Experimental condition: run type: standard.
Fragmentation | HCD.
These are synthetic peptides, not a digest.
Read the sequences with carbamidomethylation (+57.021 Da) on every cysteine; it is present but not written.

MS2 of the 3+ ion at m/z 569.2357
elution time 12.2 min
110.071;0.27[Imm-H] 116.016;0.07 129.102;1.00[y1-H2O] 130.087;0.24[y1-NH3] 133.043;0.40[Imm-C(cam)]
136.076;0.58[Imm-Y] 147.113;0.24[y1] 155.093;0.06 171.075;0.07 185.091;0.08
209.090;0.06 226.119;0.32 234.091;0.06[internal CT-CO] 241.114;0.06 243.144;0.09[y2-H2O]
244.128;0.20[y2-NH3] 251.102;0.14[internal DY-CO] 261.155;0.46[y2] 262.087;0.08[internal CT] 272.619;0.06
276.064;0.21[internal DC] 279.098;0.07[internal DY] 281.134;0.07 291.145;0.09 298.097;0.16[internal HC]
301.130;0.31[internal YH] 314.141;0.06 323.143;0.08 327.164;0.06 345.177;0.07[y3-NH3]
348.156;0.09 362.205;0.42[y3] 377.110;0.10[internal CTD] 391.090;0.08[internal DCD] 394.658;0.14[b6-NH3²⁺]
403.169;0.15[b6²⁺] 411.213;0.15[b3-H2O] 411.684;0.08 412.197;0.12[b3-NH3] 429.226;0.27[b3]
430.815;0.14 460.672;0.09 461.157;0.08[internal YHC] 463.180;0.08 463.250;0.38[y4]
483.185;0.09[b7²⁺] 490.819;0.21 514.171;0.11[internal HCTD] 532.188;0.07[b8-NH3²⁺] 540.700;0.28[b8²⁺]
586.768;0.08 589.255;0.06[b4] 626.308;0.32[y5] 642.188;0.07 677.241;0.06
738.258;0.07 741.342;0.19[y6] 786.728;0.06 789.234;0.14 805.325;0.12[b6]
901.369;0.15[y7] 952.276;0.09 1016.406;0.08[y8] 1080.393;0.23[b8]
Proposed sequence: KYHCTDCDYTTNK (confidence 99%)
Mass error: -1.1 ppm | Bond coverage: 10 of 12 | Order not fixed by the main ion series: K1-H3